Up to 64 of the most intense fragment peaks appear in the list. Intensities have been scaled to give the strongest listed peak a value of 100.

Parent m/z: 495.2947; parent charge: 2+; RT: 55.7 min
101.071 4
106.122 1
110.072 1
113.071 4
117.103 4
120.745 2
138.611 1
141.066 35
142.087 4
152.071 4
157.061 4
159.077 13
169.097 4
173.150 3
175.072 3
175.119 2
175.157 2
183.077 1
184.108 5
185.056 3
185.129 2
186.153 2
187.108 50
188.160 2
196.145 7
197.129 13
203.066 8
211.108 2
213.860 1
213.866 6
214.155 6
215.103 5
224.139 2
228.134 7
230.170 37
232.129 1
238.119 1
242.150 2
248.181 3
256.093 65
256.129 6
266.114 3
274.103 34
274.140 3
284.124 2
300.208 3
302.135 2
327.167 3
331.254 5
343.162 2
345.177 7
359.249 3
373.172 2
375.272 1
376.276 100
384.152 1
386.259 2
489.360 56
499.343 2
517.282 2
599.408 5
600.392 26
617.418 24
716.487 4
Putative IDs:
- ASDVQIK(+229.16) | 0.98
Mods: a TMT 6/10/11-plex tag on K7 | Precursor mass error: -0.8 ppm | Share of listed intensity explained: 81% | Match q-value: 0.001 | Protein's organism: Drosophila melanogaster | Neutral mass: 988.575 Da
Fragment assignments: 101.071 (Q immonium), 141.066 (b2-H2O+), 159.077 (b2+), 175.072 (int. SD-CO), 185.056 (int. SD-H2O), 187.108 (int. DV-CO), 203.066 (int. SD), 214.155 (int. QI-CO), 215.103 (int. DV), 228.134 (int. VQ), 230.170 (tag ion), 242.150 (int. QI), 256.093 (b3-H2O+), 274.103 (b3+), 284.124 (int. SDV-H2O), 302.135 (int. SDV), 343.162 (int. DVQ), 345.177 (a4+), 359.249 (y1-NH3+), 373.172 (b4+), 376.276 (y1+), 489.360 (y2+), 599.408 (y3-H2O+), 600.392 (y3-NH3+), 617.418 (y3+), 716.487 (y4+)

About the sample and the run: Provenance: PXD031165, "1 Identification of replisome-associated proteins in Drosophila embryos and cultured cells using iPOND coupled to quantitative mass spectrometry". Sampled organism(s): Drosophila melanogaster. Conditions of this sample: material: whole embryos; time: 3-5 h after egg laying (post-MZT); extract: iPOND streptavidin pull-down of EdU-labelled nascent chromatin; multiplexed conditions: EdU pulse and thymidine chase replicates. The digest was prepared with trypsin. These are HCD spectra.